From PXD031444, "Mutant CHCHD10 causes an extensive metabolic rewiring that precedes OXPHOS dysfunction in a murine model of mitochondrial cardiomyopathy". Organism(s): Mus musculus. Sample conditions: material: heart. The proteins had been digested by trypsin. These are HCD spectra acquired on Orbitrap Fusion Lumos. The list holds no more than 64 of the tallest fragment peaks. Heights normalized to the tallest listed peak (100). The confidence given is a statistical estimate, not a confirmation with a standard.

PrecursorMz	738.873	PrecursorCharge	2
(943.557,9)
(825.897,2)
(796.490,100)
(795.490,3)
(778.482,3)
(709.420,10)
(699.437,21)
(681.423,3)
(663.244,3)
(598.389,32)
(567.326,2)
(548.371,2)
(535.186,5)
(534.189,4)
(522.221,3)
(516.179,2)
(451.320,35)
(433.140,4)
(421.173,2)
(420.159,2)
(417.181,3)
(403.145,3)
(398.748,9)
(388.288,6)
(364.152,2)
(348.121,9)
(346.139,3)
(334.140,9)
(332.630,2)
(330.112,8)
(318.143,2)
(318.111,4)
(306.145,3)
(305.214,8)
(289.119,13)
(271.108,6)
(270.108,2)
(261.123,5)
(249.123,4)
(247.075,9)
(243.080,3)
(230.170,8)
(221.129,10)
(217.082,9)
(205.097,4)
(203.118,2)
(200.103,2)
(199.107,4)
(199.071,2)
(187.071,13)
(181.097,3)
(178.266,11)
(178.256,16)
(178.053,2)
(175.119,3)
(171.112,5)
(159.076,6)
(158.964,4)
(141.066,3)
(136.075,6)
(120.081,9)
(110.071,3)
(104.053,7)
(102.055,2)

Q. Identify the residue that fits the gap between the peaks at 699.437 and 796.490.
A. The peaks are 97.053 apart, matching proline (P) with residue mass 97.053.

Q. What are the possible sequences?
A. GEMDTFPTFK(+304.21)
P(correct): 0.99
Next best: none found

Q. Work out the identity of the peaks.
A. 451.320 -> y(1); 598.389 -> y(2); 699.437 -> y(3); 796.490 -> y(4); 943.557 -> y(5); 187.071 -> b(2); 318.111 -> b(3); 433.140 -> b(4); 534.189 -> b(5); 681.423 -> y(3)-H2O; 778.482 -> y(4)-H2O; 516.179 -> b(5)-H2O; 663.244 -> b(6)-H2O; 159.076 -> a(2); 171.112 -> internal PT-CO; 181.097 -> internal PT-H2O; 199.071 -> internal DT-H2O; 199.107 -> internal PT; 217.082 -> internal DT; 221.129 -> internal TF-CO; 247.075 -> internal MD; 249.123 -> internal TF; 330.112 -> internal MDT-H2O; 346.139 -> internal DTF-H2O; 348.121 -> internal MDT; 364.152 -> internal DTF; 102.055 -> imm. E; 104.053 -> imm. M; 120.081 -> imm. F; 305.214 -> whole tag

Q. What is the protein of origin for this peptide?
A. ATP synthase peripheral stalk subunit F6, mitochondrial (Atp5pf, P97450), residues 85 to 94.

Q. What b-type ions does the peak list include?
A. b2, b3, b4 and b5.

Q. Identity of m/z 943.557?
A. m/z 943.557 is due to y(5), that is, the last 5 residues (FPTFK), charge 1+.